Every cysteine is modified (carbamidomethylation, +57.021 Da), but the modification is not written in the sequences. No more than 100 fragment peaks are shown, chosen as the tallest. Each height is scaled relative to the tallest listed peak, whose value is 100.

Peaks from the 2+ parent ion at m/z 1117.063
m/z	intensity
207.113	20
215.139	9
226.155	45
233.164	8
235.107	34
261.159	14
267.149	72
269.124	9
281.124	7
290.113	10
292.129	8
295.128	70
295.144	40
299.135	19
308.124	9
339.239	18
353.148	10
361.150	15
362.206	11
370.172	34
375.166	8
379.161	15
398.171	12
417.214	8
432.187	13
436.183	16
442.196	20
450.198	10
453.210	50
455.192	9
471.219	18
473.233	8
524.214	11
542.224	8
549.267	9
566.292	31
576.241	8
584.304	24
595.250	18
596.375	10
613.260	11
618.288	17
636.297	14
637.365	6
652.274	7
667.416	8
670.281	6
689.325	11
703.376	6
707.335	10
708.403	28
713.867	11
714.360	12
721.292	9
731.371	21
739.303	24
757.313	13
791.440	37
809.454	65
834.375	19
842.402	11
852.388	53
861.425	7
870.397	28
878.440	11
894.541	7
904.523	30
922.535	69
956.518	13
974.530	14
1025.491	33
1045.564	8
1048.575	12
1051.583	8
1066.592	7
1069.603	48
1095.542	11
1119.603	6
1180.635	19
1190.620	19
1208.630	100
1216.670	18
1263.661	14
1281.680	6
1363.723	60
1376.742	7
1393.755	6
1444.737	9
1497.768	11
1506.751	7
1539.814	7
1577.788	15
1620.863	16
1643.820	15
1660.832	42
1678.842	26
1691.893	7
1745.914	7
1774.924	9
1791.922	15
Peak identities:
- 295.128: y2
- 442.196: y3
- 1025.491: y9
- 1363.723: y12
- 1620.863: y15
- 1691.893: y16
- 235.107: b2
- 398.171: b3
- 455.192: b4
- 542.224: b5
- 613.260: b6
- 670.281: b7
- 757.313: b8
- 870.397: b9
- 1095.542: b11
- 1208.630: b12
- 1506.751: b15
- 1577.788: b16
- 1678.842: b17
- 1791.922: b18
- 524.214: b5-18
- 595.250: b6-18
- 652.274: b7-18
- 739.303: b8-18
- 852.388: b9-18
- 1190.620: b12-18
- 1660.832: b17-18
- 207.113: a2
- 370.172: a3
- 842.402: a9
- 1180.635: a12
- 281.124: int. PSN-18
- 290.113: int. YGS-18
- 292.129: int. AYG
- 299.135: int. PSN
- 308.124: int. YGS
- 339.239: int. LPK
- 362.206: int. TLF
- 379.161: int. AYGS
- 471.219: int. PSNAT
- 584.304: int. PSNATL
- 637.365: int. PKIPSN
Putative IDs: {"YAYGSAGSLPKIPSNATLFFE": 0.99}
Mods: none
Bond coverage: 15 of 20
Protein match: Peptidyl-prolyl cis-trans isomerase FKBP5 (FKBP5, Q13451)
Residues: 111-131
Species: Homo sapiens
Measured neutral mass: 2232.111 Da
Residues whose order the peaks leave open: Y1-A2, P10-K11, P13-N15, F20-E21

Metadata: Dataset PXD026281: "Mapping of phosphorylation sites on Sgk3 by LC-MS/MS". Organism of origin: Homo sapiens. The study maps phosphorylation sites on recombinant human Sgk3 kinase purified from two expression hosts, insect Sf9 cells and human HEK 293T cells, to check stimulation loop, turn motif and hydrophobic motif phosphorylation. Each purified protein was digested with GluC and analysed by LC-MS/MS. enzyme=Glu-C. Instrument for these spectra: Q Exactive. These are deconvoluted peaks, so an ion of higher charge, the precursor included, can appear at its 1+ m/z.